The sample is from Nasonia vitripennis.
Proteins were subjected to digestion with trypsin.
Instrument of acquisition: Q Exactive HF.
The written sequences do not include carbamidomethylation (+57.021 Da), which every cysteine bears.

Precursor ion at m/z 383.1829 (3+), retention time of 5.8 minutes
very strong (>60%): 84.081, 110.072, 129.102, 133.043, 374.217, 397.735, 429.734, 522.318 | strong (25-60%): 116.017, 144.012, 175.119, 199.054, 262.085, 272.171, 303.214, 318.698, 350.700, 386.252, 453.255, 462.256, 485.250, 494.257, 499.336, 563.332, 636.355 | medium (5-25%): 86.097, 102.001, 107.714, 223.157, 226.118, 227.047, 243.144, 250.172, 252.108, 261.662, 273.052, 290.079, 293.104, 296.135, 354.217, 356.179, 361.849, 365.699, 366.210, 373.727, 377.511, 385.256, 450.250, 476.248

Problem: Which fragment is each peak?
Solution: y1 (175.12), y2 (303.21), y3 (450.25), y4 (563.33), y5++ (350.70), y7++ (429.73), y8++ (494.26), b2 (290.08), b5++ (293.10), y3-CH4SO (386.25), y4-CH4SO (499.34), y5-CH4SO++ (318.70), y7-CH4SO++ (397.74), y8-CH4SO++ (462.26), y8-H2O++ (485.25), a1 (133.04), a2 (262.09), p-CH4SO+++ (361.85), p-NH3+++ (377.51), internal-SAH (296.14), K-NH3 immonium (84.08), L/I immonium (86.10), H immonium (110.07)

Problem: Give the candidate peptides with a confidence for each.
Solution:
* CESAHLM[+15.9949]KR (confidence 99%)

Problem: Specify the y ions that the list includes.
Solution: y1, y2, y3, y4, y5, y7 and y8.